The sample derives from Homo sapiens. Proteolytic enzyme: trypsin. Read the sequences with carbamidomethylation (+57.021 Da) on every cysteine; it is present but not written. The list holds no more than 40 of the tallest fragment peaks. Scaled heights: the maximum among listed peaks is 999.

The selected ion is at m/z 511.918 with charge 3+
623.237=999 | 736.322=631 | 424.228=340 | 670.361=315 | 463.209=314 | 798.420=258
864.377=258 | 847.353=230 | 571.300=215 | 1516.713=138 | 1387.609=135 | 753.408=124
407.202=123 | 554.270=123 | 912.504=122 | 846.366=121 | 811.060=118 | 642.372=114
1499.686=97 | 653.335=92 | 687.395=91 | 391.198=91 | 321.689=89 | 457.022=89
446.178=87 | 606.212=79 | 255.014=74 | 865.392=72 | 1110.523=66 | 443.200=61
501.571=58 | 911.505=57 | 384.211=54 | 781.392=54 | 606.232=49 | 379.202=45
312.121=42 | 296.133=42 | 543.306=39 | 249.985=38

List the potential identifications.
KGTHFVQLCCQR
Confidence in the match: 99%
Alternatives: none

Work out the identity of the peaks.
463.21	y3 +CQR
623.24	y4 +C
312.12	y4²⁺
736.32	y5 +L
864.38	y6 +Q
1110.52	y8 +FV
424.23	b4
571.30	b5 +F
670.36	b6 +V
798.42	b7 +Q
911.51	b8 +L
446.18	y3-NH3
606.21	y4-NH3
847.35	y6-NH3
1387.61	y11-H2O
407.20	b4-NH3
554.27	b5-NH3
653.34	b6-NH3
781.39	b7-NH3
391.20	b7-NH3²⁺
642.37	a6
296.13	internal GTH
443.20	internal GTHF

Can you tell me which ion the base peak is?
The peak at m/z 623.237 is the ion y4, which here means the last 4 residues (CCQR), charge 1+.